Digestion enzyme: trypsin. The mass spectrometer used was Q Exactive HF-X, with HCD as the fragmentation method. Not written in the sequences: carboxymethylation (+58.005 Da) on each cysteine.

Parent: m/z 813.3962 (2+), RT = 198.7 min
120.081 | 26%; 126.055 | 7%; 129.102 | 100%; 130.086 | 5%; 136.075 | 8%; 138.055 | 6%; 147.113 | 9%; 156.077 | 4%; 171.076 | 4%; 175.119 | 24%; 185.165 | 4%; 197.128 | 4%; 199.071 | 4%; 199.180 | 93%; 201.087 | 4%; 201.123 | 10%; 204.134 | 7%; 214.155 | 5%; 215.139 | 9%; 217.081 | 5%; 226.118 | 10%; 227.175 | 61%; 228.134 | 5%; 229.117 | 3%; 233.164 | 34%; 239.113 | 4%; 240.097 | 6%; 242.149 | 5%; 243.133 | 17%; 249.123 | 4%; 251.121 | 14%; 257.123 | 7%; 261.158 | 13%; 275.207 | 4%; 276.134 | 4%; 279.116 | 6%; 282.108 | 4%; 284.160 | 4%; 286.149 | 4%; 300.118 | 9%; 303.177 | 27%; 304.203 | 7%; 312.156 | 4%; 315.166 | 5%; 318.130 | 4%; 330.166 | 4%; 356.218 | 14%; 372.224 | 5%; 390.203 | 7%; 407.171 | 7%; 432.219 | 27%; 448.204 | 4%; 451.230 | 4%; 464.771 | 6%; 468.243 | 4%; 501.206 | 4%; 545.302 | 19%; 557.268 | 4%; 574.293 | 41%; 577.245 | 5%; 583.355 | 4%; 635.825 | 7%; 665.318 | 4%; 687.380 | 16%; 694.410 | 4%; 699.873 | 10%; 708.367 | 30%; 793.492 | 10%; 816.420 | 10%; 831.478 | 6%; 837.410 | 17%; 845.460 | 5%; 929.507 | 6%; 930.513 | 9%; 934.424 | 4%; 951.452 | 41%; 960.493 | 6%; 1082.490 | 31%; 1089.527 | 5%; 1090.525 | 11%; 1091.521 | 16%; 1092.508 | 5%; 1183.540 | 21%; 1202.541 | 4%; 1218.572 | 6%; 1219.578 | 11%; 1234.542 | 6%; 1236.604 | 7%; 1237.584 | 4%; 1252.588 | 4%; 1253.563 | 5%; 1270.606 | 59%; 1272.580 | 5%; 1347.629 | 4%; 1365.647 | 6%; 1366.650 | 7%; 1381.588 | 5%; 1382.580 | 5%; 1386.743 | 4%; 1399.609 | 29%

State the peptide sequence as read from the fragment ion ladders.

The 2+ precursor ion, m/z 813.3962, has neutral mass 1624.778 Da.

y-ion series, C-terminus onward, starting at 19.018 (water plus a proton):
y1 175.119: +156.101 = R
y2 303.177: +128.058 = Q
y3 432.219: +129.042 = E
y4 545.302: +113.083 = L/I
y5 708.367: +163.065 = Y
y6 837.410: +129.043 = E
y7 951.452: +114.042 = N
y8 1082.490: +131.038 = M
y9 1183.540: +101.050 = T
y11 1399.609: +216.069 = maybe D + T, or E + S; order not shown
Mass difference, last y ion to MH+: 226.18 = possibly L/I + L/I

b series (read from the N-terminus; start 1.007, a proton):
b2 227.175: +226.168 = possibly L/I + L/I
b3 356.218: +129.043 = E

The complement of y 1183.540 lies 87.03 from b 356.218: S

These singly charged ions give only part of the sequence: <gap 226.168>ESTMNEYLEQR. Mass does not tell L from I, so L stands for either.

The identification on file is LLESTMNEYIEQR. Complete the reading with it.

Gap 226.168 -> LL (226.168)
The whole peptide comes to 1624.777 Da, against 1624.778 measured.

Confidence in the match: almost certain
Ions assigned:
136.075  immonium Y
175.119  y1+
199.180  a2+
227.175  b2+
286.149  y2-NH3+
300.118  internal EST-H2O
303.177  y2+
312.156  internal LES-H2O
318.130  internal EST
330.166  internal LES
356.218  b3+
432.219  y3+
545.302  y4+
708.367  y5+
837.410  y6+
934.424  y7-NH3+
951.452  y7+
1082.490  y8+
1183.540  y9+
1382.580  y11-NH3+
1399.609  y11+